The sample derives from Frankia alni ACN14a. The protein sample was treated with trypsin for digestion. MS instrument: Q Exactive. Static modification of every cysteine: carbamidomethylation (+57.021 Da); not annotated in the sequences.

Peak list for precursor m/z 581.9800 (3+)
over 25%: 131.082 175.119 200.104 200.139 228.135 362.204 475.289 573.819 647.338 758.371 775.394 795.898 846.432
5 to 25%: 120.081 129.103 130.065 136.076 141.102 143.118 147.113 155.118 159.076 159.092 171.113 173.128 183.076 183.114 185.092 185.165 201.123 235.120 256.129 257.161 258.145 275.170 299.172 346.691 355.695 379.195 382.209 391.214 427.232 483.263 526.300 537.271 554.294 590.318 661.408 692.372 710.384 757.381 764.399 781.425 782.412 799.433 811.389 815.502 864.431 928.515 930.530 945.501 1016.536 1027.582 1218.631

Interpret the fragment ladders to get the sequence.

With m/z 581.9800 and charge 3+, the precursor has a neutral mass of 1742.918 Da.

y series, C-terminal end first, starting from the mass of water plus a proton (19.018):
y1 147.113: +128.095 = K
y2 275.170: +128.057 = Q
y3 362.204: +87.034 = S
y4 475.289: +113.085 = L/I
y5 590.318: +115.029 = D
y6 647.338: +57.020 = G
y7 775.394: +128.056 = Q
y8 846.432: +71.038 = A
y9 945.501: +99.069 = V
y10 1016.536: +71.035 = A
y12 1218.631: +202.095 = a gap, perhaps A + M, or T + T
Going from the last y ion to the whole peptide (MH+): 525.29 = a gap, left open

The b series goes from the N-terminus, and its starting value is a proton (1.007):
b2 228.135: +227.128 = a gap, perhaps A + R, or L/I + N, or Q + V
b3 299.172: +71.037 = A
b4 427.232: +128.060 = Q
b5 526.300: +99.068 = V
b? 799.433: +273.133 = a gap, perhaps C(+57.02) + L/I

Result: <gap 227.128>AQV<gap 202.095>AVAQGDLSQK, incomplete where a mass is shown. Read L as L or I.

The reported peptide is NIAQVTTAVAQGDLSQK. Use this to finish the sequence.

The gap of 227.128 is NI, calculated 227.127.
The gap of 202.095 is TT, calculated 202.095.
Whole peptide: calculated 1742.916 Da, measured 1742.918.

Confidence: 0.99
Ions assigned: 147.113 is y1, 275.170 is y2, 362.204 is y3, 475.289 is y4, 590.318 is y5, 647.338 is y6, 775.394 is y7, 846.432 is y8, 945.501 is y9, 1016.536 is y10, 1218.631 is y12, 228.135 is b2, 299.172 is b3, 427.232 is b4, 526.300 is b5, 799.433 is b8, 129.103 is y1-H2O, 257.161 is y2-H2O, 258.145 is y2-NH3, 757.381 is y7-H2O, 758.371 is y7-NH3, 379.195 is y7-H2O^2, 710.384 is b7-H2O, 781.425 is b8-H2O, 782.412 is b8-NH3, 200.139 is a2, 143.118 is internal-AV-CO, 171.113 is internal-AV, 173.128 is internal-VT-CO, 183.114 is internal-VT-H2O, 200.104 is internal-AQ, 201.123 is internal-VT